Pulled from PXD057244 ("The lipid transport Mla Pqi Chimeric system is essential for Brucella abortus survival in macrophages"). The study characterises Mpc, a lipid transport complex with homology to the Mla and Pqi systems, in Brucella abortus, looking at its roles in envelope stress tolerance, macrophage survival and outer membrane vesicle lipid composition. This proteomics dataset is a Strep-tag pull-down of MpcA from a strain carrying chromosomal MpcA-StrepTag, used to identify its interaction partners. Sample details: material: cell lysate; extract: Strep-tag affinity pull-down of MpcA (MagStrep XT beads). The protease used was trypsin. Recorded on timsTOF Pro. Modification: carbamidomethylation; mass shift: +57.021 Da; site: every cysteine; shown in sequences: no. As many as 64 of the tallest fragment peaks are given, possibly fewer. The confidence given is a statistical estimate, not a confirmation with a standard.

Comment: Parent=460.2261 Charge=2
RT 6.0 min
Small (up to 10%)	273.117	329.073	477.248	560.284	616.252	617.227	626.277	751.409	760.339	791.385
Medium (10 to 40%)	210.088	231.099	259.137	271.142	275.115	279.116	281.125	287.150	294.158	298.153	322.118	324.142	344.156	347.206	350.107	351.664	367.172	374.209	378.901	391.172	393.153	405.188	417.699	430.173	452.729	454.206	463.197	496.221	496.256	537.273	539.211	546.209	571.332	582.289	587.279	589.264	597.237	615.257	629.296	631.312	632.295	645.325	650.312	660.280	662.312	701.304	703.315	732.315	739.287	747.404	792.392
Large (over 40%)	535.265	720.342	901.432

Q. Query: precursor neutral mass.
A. Subtract 1.00728 from the m/z and multiply the result by 2: 918.438 Da.

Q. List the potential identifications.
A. QAANGMATR
Match confidence: 0.99
Other contenders: nothing close

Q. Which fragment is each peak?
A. y2-NH3 259.137, b3 271.142, y3 347.206, y7-H2O++ 351.664, b4-H2O 367.172, y5 535.265, b7-H2O 626.277, y7-NH3 703.315, y7 720.342, y8 791.385

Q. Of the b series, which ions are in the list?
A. b3.

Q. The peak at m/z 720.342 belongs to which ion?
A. The peak at m/z 720.342 is y7: the last 7 residues (ANGMATR), charge 1+.

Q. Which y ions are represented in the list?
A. y3, y5, y7 and y8.

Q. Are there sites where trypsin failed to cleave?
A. Zero.